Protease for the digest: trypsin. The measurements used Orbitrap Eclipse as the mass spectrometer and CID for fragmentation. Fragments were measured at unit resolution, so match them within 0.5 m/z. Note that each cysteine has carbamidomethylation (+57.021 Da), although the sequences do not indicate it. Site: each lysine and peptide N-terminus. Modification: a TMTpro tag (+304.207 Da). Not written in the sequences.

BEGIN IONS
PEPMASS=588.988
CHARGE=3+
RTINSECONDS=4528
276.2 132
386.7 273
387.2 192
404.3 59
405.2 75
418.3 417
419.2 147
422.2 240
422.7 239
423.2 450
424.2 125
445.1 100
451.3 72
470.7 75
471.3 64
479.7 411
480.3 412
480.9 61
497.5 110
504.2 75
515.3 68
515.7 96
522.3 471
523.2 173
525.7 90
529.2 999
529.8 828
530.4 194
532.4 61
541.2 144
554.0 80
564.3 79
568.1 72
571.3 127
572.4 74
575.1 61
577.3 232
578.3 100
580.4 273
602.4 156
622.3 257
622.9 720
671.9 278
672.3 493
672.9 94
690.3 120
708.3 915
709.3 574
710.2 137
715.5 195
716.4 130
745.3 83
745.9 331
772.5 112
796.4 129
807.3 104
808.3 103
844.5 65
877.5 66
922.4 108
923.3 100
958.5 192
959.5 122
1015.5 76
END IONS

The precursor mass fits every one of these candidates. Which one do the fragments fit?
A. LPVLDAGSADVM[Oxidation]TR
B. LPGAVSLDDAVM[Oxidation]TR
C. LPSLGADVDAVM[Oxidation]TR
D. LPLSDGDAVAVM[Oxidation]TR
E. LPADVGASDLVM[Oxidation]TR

C fits best. b and y ions matched to peaks: 7 for A, 7 for B, 15 for C, 7 for D and 8 for E.

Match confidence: very strong
Matched peaks: y2 = 276.2, y7 2+ = 404.3, y3-H2O = 405.2, b1 = 418.3, b1 M+1 = 419.2, y3 = 423.2, y3 M+1 = 424.2, b7-H2O 2+ = 470.7, b7 2+ = 480.3, y9 2+ = 497.5, y4-H2O = 504.2, b2 = 515.3, y4 = 522.3, y4 M+1 = 523.2, y10 2+ = 525.7, b8 2+ = 529.2, b3 = 602.4, b10 2+ = 622.3, b11 2+ = 672.3, y6-H2O = 690.3, y6 = 708.3, b4 = 715.5, b12 2+ = 745.3, b5 = 772.5, b13 2+ = 796.4, y7 = 807.3, y8 = 922.4, b7 = 958.5, b7 M+1 = 959.5